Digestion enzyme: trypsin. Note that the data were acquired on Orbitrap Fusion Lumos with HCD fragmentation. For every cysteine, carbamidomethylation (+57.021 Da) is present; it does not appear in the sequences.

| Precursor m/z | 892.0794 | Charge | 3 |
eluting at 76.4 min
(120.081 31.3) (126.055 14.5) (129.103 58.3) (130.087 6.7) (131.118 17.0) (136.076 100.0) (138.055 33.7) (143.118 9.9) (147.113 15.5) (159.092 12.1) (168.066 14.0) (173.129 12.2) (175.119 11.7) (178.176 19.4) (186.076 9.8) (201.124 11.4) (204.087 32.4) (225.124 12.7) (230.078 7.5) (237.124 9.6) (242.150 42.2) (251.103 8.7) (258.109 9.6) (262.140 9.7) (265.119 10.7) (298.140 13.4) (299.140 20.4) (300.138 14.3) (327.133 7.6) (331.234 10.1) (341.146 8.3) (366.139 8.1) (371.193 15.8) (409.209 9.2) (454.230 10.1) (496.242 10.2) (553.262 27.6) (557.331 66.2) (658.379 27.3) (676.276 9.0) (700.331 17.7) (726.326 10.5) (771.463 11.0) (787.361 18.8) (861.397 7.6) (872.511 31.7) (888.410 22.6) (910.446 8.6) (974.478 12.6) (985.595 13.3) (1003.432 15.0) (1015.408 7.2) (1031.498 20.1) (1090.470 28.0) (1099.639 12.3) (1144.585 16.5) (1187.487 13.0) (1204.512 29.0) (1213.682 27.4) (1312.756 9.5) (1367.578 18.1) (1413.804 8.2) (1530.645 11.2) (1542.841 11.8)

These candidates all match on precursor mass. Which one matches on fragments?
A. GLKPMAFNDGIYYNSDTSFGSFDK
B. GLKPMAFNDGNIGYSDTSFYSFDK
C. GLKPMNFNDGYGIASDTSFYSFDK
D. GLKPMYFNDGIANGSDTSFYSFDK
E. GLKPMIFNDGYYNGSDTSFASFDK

(A)

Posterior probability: 99%
Marked peaks:
mz,ion
120.08,F immonium
129.10,y1-18
130.09,y1-17
136.08,Y immonium
143.12,a2
147.11,y1
262.14,y2
300.14,internal PMA
409.21,y3
496.24,y4
553.26,y5
676.28,internal PMAFND
700.33,y6
787.36,y7
888.41,y8
974.48,b9
1003.43,y9
1031.50,b10
1090.47,y10
1144.59,b11
1187.49,y11-17
1204.51,y11
1367.58,y12
1530.65,y13